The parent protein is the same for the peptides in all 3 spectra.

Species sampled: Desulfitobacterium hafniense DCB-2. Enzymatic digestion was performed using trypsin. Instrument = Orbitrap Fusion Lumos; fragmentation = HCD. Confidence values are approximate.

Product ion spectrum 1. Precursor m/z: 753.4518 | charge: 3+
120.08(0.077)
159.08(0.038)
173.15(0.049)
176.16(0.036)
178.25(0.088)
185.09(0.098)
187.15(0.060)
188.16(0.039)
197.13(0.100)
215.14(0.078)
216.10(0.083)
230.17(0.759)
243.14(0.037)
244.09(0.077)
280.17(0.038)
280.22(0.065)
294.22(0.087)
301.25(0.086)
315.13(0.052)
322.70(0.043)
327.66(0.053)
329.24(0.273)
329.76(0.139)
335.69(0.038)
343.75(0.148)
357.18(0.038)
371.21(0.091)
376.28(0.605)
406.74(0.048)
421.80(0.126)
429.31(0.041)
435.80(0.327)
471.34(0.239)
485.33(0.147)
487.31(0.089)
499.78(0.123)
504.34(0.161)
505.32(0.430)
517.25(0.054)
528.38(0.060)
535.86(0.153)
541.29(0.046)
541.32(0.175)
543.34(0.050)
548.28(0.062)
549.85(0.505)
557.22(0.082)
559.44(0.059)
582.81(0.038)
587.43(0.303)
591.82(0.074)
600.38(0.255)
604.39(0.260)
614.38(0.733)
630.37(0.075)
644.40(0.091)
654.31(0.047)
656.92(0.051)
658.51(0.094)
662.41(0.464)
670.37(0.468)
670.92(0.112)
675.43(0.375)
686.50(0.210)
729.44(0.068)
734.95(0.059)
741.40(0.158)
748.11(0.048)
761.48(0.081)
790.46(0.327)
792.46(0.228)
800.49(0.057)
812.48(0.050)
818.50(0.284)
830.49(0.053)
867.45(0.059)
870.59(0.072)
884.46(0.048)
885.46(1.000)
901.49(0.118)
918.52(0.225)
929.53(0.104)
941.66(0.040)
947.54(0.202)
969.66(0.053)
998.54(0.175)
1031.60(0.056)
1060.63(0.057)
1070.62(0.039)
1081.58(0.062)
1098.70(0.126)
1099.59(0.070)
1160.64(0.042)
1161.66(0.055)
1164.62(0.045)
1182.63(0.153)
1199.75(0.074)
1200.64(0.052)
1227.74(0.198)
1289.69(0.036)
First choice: [+229.1629]-K[+229.1629]VPSVEEIQDAVEK[+229.1629] [secure]
Fragment ions: y1 = 376.28 | y2 = 505.32 | y3 = 604.39 | y4 = 675.43 | y5 = 790.46 | y6 = 918.52 | y7 = 1031.60 | y8 = 1160.64 | y9 = 1289.69 | b1 = 587.43 | b1++ = 294.22 | b2 = 686.50 | b2++ = 343.75 | b4 = 870.59 | b4++ = 435.80 | b5 = 969.66 | b5++ = 485.33 | b6 = 1098.70 | b6++ = 549.85 | b7 = 1227.74 | b7++ = 614.38 | b8++ = 670.92 | b9++ = 734.95 | b10++ = 792.46 | y2-H2O = 487.31 | y6-NH3 = 901.49 | b8-NH3++ = 662.41 | a1 = 559.44 | a2 = 658.51 | a5 = 941.66 | a7 = 1199.75 | int. PS = 185.09 | int. VP = 197.13 | int. EI-CO = 215.14 | int. QD-CO = 216.10 | int. EI = 243.14 | int. QD = 244.09 | int. QDA = 315.13 | int. IQD = 357.18 | whole tag = 230.17

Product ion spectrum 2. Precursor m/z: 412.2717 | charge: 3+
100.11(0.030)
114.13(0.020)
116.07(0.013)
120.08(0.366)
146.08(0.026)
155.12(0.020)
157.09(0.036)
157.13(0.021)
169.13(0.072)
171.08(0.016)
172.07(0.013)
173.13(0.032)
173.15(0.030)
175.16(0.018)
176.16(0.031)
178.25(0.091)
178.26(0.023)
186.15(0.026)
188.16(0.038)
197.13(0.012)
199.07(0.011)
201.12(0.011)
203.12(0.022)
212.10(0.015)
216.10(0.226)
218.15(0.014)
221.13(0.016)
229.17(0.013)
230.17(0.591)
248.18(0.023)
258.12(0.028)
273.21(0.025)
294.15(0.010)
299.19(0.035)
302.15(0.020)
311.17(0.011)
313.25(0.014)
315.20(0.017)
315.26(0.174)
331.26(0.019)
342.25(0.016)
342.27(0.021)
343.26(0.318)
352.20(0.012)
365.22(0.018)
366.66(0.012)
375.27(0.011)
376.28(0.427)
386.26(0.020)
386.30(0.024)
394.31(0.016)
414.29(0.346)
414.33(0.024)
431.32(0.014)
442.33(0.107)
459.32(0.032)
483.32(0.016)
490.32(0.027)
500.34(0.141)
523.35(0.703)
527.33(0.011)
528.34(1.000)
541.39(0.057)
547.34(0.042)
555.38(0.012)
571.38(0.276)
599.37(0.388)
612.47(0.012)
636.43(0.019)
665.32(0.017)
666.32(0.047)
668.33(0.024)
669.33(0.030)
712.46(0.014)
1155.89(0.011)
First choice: [+229.1629]-IANAIFK[+229.1629] [secure]
Fragment ions: y1 = 376.28 | y2 = 523.35 | y3 = 636.43 | b1 = 343.26 | b2 = 414.29 | b3 = 528.34 | b4 = 599.37 | b5 = 712.46 | a1 = 315.26 | a2 = 386.30 | a3 = 500.34 | a4 = 571.38 | Imm-F = 120.08 | whole tag = 230.17

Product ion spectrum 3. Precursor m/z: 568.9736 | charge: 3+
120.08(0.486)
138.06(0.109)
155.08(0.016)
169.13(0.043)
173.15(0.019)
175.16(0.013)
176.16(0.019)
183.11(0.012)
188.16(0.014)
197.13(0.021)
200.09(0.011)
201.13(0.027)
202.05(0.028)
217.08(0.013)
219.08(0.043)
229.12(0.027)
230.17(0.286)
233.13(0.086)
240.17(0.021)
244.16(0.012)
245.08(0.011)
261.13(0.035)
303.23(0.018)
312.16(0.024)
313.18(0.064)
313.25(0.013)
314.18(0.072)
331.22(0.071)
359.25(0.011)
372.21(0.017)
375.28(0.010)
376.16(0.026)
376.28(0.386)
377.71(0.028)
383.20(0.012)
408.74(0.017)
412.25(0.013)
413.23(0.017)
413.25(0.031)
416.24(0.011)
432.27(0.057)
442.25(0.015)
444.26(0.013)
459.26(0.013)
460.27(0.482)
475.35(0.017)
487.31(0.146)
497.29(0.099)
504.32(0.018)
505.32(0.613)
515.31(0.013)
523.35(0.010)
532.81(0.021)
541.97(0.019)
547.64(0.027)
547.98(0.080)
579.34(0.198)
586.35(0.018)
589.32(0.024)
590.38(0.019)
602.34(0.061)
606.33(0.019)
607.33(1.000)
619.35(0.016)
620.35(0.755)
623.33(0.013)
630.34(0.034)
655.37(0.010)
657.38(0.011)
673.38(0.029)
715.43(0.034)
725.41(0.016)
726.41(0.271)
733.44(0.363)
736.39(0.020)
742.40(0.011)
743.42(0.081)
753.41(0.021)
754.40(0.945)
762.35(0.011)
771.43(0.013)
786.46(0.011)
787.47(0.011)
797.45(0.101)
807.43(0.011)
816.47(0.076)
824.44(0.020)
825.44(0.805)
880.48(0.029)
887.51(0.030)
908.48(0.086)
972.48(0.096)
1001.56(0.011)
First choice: [+229.1629]-TEFFAM[+15.9949]LDEK[+229.1629] [secure]
Fragment ions: y1 = 376.28 | y2 = 505.32 | y3 = 620.35 | y4 = 733.44 | y5 = 880.48 | y8++ = 623.33 | b1 = 331.22 | b2 = 460.27 | b3 = 607.33 | b4 = 754.40 | b5 = 825.44 | b6 = 972.48 | y1-NH3 = 359.25 | y2-H2O = 487.31 | y2-H2O++ = 244.16 | y3-H2O = 602.34 | y4-H2O = 715.43 | y5-CH4SO = 816.47 | y6-CH4SO = 887.51 | b2-H2O = 442.25 | b3-H2O = 589.32 | b4-H2O = 736.39 | b5-H2O = 807.43 | b6-CH4SO = 908.48 | a1 = 303.23 | a2 = 432.27 | a3 = 579.34 | a4 = 726.41 | a5 = 797.45 | parent-CH4SO+++ = 547.64 | int. LD-CO = 201.13 | int. DE-CO = 217.08 | int. AM[+15.9949] = 219.08 | int. LD = 229.12 | int. M[+15.9949]L-CO = 233.13 | int. DE = 245.08 | int. M[+15.9949]L = 261.13 | int. M[+15.9949]LD = 376.16 | Imm-F = 120.08 | whole tag = 230.17

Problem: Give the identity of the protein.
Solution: Anaerobic ribonucleoside-triphosphate reductase (Dhaf_0351, B8G1P5).

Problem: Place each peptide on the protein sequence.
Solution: IANAIFK (20-26), KVPSVEEIQDAVEK (57-70), TEFFAMLDEK (499-508).

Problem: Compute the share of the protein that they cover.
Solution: The peptides include 31 of the 789 residues of the protein (4%).